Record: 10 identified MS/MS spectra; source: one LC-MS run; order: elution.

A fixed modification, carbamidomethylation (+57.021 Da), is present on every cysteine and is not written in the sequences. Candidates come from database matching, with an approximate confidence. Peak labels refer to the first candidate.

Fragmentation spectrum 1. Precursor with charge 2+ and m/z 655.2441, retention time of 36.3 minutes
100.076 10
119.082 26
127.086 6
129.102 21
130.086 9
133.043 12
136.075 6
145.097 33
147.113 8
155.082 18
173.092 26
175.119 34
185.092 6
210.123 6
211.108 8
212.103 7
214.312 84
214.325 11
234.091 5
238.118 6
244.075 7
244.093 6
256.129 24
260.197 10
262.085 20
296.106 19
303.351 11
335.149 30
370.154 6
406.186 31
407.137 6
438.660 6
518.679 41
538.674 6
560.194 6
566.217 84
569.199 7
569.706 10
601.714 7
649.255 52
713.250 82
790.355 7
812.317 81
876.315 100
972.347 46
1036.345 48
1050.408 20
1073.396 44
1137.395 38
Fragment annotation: 175.119: y1, 335.149: y2, 406.186: y3, 566.217: y4, 713.250: y5, 876.315: y6, 438.660: y6^2+, 1036.345: y7, 518.679: y7^2+, 1137.395: y8, 569.199: y8^2+, 173.092: b2, 649.255: y5-CH4SO, 812.317: y6-CH4SO, 972.347: y7-CH4SO, 1073.396: y8-CH4SO, 560.194: y8-H2O^2+, 155.082: b2-H2O, 256.129: b3-H2O, 145.097: a2, 234.091: int(TC-CO), 244.075: int(TC-H2O), 262.085: int(TC), 133.043: Imm-C(cam), 136.075: Imm-Y, 569.706: y8^2+ isotope
Leading candidate: ATTCYM(ox)CACR 0.99
Modified residues: oxidation on M6 | Elemental formula: C49H80N16O18S4 | Monoisotopic mass: 1308.4719 Da | Matched intensity: 75% | Backbone bonds with an ion: 8 of 9

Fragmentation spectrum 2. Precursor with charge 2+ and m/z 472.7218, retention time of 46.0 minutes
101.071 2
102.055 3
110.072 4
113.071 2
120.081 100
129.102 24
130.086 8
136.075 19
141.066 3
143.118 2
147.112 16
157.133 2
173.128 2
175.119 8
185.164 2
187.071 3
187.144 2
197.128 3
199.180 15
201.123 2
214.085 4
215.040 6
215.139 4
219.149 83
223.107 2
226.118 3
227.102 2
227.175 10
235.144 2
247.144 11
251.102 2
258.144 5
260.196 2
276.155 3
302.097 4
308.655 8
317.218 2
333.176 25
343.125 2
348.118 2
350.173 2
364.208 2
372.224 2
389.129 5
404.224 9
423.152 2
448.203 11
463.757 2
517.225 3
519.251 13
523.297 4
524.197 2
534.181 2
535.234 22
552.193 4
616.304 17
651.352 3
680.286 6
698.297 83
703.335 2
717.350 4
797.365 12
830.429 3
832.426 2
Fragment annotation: 147.112: y1, 276.155: y2, 333.176: y3, 448.203: y4, 535.234: y5, 698.297: y6, 797.365: y7, 247.144: b2, 129.102: y1-H2O, 130.086: y1-NH3, 258.144: y2-H2O, 517.225: y5-H2O, 680.286: y6-H2O, 219.149: a2, 187.071: int(GE), 223.107: int(YS-CO), 251.102: int(YS), 302.097: int(DGE), 389.129: int(SDGE), 423.152: int(YSDG), 102.055: Imm-E, 120.081: Imm-F, 136.075: Imm-Y
Leading candidate: FVYSDGEK 0.99
Modified residues: none | Elemental formula: C43H61N9O15 | Monoisotopic mass: 943.4287 Da | Matched intensity: 72% | Backbone bonds with an ion: 7 of 7

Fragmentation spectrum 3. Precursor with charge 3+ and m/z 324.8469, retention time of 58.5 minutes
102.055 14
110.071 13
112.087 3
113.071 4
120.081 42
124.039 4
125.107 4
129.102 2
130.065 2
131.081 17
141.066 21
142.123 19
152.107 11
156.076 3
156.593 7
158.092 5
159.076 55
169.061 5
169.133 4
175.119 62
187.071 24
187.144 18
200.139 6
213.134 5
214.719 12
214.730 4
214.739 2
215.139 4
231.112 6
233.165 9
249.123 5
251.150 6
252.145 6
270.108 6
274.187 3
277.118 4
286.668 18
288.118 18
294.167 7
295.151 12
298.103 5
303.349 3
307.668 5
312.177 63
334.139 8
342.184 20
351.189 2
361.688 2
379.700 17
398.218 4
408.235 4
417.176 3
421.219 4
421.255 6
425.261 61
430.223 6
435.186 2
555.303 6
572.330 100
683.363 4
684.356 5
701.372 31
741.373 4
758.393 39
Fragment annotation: 175.119: y1, 312.177: y2, 156.593: y2^2+, 425.261: y3, 213.134: y3^2+, 572.330: y4, 286.668: y4^2+, 701.372: y5, 351.189: y5^2+, 758.393: y6, 379.700: y6^2+, 430.223: y7^2+, 215.139: b2, 158.092: y1-NH3, 294.167: y2-H2O, 295.151: y2-NH3, 408.235: y3-NH3, 555.303: y4-NH3, 683.363: y5-H2O, 342.184: y5-H2O^2+, 741.373: y6-NH3, 421.219: y7-H2O^2+, 187.144: a2, 131.081: int(TG-CO), 141.066: int(TG-H2O), 159.076: int(TG), 169.061: int(GE-H2O), 187.071: int(GE), 249.123: int(EF-CO), 251.150: int(LH), 270.108: int(TGE-H2O), 277.118: int(EF), 288.118: int(TGE), 334.139: int(GEF), 398.218: int(FLH), 435.186: int(TGEF), 102.055: Imm-E, 110.071: Imm-H, 112.087: Imm-R-NH3, 120.081: Imm-F
Leading candidate: LTGEFLHR 0.99
Modified residues: none | Elemental formula: C44H69N13O12 | Monoisotopic mass: 971.5189 Da | Matched intensity: 85% | Backbone bonds with an ion: 7 of 7

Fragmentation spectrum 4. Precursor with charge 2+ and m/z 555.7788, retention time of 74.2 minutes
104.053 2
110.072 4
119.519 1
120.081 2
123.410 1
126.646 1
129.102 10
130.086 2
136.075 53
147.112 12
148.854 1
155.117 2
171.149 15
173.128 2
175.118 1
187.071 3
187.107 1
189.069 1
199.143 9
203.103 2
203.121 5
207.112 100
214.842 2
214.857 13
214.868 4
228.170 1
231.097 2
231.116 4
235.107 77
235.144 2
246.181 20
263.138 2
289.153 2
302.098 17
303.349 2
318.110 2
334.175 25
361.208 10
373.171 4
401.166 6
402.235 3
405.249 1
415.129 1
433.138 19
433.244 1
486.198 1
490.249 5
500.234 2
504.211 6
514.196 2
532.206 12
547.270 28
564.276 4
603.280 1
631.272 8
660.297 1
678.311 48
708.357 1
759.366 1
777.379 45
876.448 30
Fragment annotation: 147.112: y1, 246.181: y2, 361.208: y3, 490.249: y4, 547.270: y5, 678.311: y6, 777.379: y7, 876.448: y8, 235.107: b2, 334.175: b3, 433.244: b4, 129.102: y1-H2O, 130.086: y1-NH3, 228.170: y2-H2O, 660.297: y6-H2O, 759.366: y7-H2O, 207.112: a2, 405.249: a4, 171.149: int(VV-CO), 187.071: int(GE), 189.069: int(MG), 199.143: int(VV), 203.121: int(VM-CO), 231.116: int(VM), 235.144: int(YV-CO), 263.138: int(YV), 302.098: int(GED), 318.110: int(MGE), 401.166: int(GEDV), 433.138: int(MGED), 104.053: Imm-M, 136.075: Imm-Y
Leading candidate: AYVVMGEDVK 0.99
Modified residues: none | Elemental formula: C49H79N11O16S | Monoisotopic mass: 1109.5427 Da | Matched intensity: 86% | Backbone bonds with an ion: 8 of 9

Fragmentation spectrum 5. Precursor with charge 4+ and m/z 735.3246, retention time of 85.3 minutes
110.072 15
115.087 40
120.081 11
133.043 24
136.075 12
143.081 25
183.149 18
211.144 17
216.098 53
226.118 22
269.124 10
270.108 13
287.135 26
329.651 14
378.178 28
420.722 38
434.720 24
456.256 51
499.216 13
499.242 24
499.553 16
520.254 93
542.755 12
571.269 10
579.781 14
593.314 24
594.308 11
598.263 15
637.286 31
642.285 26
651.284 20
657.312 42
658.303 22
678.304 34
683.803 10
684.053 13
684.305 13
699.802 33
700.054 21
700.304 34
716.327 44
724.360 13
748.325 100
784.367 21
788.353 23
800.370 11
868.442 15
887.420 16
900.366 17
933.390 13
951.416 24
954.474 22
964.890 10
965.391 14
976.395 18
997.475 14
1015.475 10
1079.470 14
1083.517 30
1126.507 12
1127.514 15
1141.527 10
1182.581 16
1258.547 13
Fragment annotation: 520.254: y4, 657.312: y5, 788.353: y6, 951.416: y7, 1079.470: y8, 642.285: y10^2+, 699.802: y11^2+, 748.325: y12^2+, 499.216: y12^3+, 900.366: y15^2+, 964.890: y16^2+, 143.081: b2, 800.370: b7, 1258.547: b22^2+, 456.256: y4-CH4SO, 593.314: y5-CH4SO, 724.360: y6-CH4SO, 887.420: y7-CH4SO, 1015.475: y8-CH4SO, 716.327: y12-CH4SO^2+, 115.087: a2, 270.108: int(PDG), 110.072: Imm-H, 120.081: Imm-F, 133.043: Imm-C(cam), 136.075: Imm-Y, 499.553: y12^3+ isotope, 700.304: y11^2+ isotope, 965.391: y16^2+ isotope
Leading candidate: AAPQM(ox)REPIESGCPDGFQYMHPTM(ox)R 0.99
Modified residues: oxidation on M5 and oxidation on M24 | Elemental formula: C123H188N36O40S4 | Monoisotopic mass: 2937.2666 Da | Matched intensity: 53% | Backbone bonds with an ion: 13 of 24

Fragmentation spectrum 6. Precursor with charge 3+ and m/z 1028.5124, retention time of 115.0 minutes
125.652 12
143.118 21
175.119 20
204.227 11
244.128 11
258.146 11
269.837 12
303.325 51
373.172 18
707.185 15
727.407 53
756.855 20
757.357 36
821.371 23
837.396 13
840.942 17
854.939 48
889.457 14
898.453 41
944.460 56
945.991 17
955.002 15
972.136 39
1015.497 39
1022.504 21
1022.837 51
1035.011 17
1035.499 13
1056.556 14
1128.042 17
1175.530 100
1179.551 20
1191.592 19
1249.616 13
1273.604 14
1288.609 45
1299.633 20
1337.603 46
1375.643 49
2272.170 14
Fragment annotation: 175.119: y1, 727.407: y7, 944.460: y9, 1015.497: y10, 1175.530: y11, 1288.609: y12, 1375.643: y13, 756.855: y14^2+, 821.371: y15^2+, 1191.592: y21^2+, 1299.633: y23^2+, 258.146: b3, 373.172: b4, 854.939: b15^2+, 898.453: b16^2+, 955.002: b17^2+, 1035.011: b18^2+, 889.457: b16-H2O^2+, 945.991: b17-H2O^2+, 143.118: a2, 1022.504: precursor-H2O^3+, 1022.837: precursor-NH3^3+, 244.128: int(DK), 757.357: y14^2+ isotope
Leading candidate: GISDLTDKKEILEEHSLCAGCPEAAALR 0.90
Modified residues: only the fixed ones | Elemental formula: C129H215N37O46S2 | Monoisotopic mass: 3082.5063 Da | Matched intensity: 70% | Backbone bonds with an ion: 13 of 27

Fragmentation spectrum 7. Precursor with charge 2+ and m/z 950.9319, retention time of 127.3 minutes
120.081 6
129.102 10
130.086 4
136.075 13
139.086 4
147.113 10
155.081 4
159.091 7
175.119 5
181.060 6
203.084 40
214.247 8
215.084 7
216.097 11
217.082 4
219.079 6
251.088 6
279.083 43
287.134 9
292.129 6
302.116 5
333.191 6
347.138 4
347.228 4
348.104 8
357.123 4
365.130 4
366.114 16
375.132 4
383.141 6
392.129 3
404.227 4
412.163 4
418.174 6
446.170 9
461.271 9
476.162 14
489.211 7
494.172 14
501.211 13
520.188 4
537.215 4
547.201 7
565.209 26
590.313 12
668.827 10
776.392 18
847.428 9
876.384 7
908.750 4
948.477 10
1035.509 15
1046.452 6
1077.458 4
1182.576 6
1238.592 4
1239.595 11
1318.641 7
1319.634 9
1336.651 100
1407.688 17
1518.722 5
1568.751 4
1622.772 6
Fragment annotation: 147.113: y1, 347.228: y3, 461.271: y4, 590.313: y5, 776.392: y6, 847.428: y7, 948.477: y8, 1035.509: y9, 1182.576: y10, 1239.595: y11, 1336.651: y12, 668.827: y12^2+, 1407.688: y13, 366.114: b3, 494.172: b4, 565.209: b5, 129.102: y1-H2O, 130.086: y1-NH3, 1318.641: y12-H2O, 1319.634: y12-NH3, 1518.722: y14-NH3, 302.116: b3-CH4SO, 348.104: b3-H2O, 476.162: b4-H2O, 501.211: b5-CH4SO, 547.201: b5-H2O, 537.215: a5, 155.081: int(PG), 219.079: int(M(ox)A), 292.129: int(GFS), 347.138: int(M(ox)AQ), 418.174: int(M(ox)AQA), 120.081: Imm-F, 159.091: Imm-W
Leading candidate: M(ox)M(ox)AQAPGFSTAWENSLK 0.98
Modified residues: oxidation on M1 and oxidation on M2 | Elemental formula: C82H125N21O27S2 | Monoisotopic mass: 1899.8495 Da | Matched intensity: 63% | Backbone bonds with an ion: 13 of 16

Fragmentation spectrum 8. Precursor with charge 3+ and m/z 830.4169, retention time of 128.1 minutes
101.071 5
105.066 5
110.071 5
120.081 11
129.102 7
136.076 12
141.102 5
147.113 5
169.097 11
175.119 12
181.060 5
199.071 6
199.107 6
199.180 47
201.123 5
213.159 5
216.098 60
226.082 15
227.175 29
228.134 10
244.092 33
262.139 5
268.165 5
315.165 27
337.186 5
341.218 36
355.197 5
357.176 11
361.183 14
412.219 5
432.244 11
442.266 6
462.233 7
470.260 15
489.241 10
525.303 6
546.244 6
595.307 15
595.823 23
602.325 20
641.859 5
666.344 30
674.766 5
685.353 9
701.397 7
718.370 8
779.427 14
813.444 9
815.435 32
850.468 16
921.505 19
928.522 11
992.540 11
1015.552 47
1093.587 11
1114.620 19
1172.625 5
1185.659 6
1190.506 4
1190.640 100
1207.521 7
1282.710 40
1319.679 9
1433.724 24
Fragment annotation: 175.119: y1, 361.183: y3, 489.241: y4, 602.325: y5, 701.397: y6, 815.435: y7, 928.522: y8, 1015.552: y9, 1114.620: y10, 1185.659: y11, 1282.710: y12, 641.859: y12^2+, 216.098: b2, 315.165: b3, 462.233: b4, 1207.521: b11, 199.071: b2-NH3, 1190.506: b11-NH3, 268.165: int(PAV), 341.218: int(VLQ), 355.197: int(PAVS), 101.071: Imm-Q, 120.081: Imm-F
Leading candidate: SQVFSTAEDNQPAVSINVLQGER 0.99
Modified residues: none | Elemental formula: C105H169N31O39 | Monoisotopic mass: 2488.2194 Da | Matched intensity: 41% | Backbone bonds with an ion: 14 of 22

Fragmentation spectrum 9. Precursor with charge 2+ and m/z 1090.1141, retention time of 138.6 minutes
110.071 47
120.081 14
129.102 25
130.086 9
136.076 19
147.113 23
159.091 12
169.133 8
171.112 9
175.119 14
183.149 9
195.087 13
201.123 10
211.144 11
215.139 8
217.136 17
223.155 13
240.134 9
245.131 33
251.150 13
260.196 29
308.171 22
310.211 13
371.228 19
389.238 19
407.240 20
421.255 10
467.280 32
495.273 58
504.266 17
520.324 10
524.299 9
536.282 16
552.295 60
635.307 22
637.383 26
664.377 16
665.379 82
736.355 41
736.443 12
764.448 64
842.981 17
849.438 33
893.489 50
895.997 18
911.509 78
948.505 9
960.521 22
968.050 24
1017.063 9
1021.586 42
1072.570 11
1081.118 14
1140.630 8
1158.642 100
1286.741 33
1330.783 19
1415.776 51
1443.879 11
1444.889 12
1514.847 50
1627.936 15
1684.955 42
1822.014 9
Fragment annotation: 147.113: y1, 260.196: y2, 389.238: y3, 504.266: y4, 635.307: y5, 736.355: y6, 849.438: y7, 948.505: y8, 1158.642: y10, 1286.741: y11, 1415.776: y12, 1514.847: y13, 1627.936: y14, 1684.955: y15, 842.981: y15^2+, 1822.014: y16, 911.509: y16^2+, 968.050: y17^2+, 245.131: b2, 495.273: b4, 552.295: b5, 665.379: b6, 764.448: b7, 893.489: b8, 1021.586: b9, 1330.783: b12, 1443.879: b13, 895.997: b16^2+, 960.521: b17^2+, 1017.063: b18^2+, 129.102: y1-H2O, 130.086: y1-NH3, 371.228: y3-H2O, 1140.630: y10-H2O, 217.136: a2, 467.280: a4, 524.299: a5, 637.383: a6, 1081.118: precursor-H2O^2+, 171.112: int(GL), 183.149: int(PI-CO), 195.087: int(HG), 211.144: int(PI), 215.139: int(LT), 223.155: int(IH-CO), 251.150: int(IH), 308.171: int(IHG), 310.211: int(PIV), 407.240: int(HGLV), 421.255: int(IHGL), 110.071: Imm-H, 1444.889: b13 isotope
Leading candidate: LMIHGLVEKPIVLTMDELK 0.99
Modified residues: none | Elemental formula: C99H171N23O27S2 | Monoisotopic mass: 2178.2156 Da | Matched intensity: 91% | Backbone bonds with an ion: 16 of 18

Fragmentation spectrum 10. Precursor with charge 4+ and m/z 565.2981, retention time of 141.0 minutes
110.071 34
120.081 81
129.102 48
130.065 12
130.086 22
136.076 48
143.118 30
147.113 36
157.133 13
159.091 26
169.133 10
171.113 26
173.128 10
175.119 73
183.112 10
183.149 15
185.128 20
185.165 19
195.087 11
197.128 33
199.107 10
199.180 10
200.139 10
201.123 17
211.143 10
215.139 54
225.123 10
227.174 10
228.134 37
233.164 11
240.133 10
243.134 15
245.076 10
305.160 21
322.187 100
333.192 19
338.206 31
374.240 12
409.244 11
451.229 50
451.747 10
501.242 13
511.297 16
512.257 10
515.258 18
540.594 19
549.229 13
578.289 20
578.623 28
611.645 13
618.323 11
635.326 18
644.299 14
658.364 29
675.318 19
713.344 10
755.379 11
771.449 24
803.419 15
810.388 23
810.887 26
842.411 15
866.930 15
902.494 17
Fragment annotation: 147.113: y1, 333.192: y2, 618.323: y5, 755.379: y6, 842.411: y7, 713.344: y12^2+, 810.388: y14^2+, 540.594: y14^3+, 866.930: y15^2+, 578.289: y15^3+, 243.134: b2, 129.102: y1-H2O, 130.086: y1-NH3, 225.123: b2-H2O, 338.206: b3-H2O, 409.244: b4-H2O, 215.139: a2, 110.071: Imm-H, 120.081: Imm-F, 159.091: Imm-W, 578.623: y15^3+ isotope, 810.887: y14^2+ isotope
Leading candidate: ELLAVLGHELGHFSHGDIWK 0.90
Modified residues: none | Elemental formula: C105H156N28O28 | Monoisotopic mass: 2257.1644 Da | Matched intensity: 39% | Backbone bonds with an ion: 9 of 19

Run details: Sample details: organism: microbial mat metagenome (Epsilon- and Gammaproteobacteria); material: filamentous microbial biofilm; setting: shallow-water marine gas vent, about 3 m depth; extract: total protein, Laemmli buffer and urea, in-gel trypsin digest; method: label-free nanoLC-MS/MS, C18, Q Exactive HF, data-dependent acquisition. Peptides were generated by digestion with trypsin.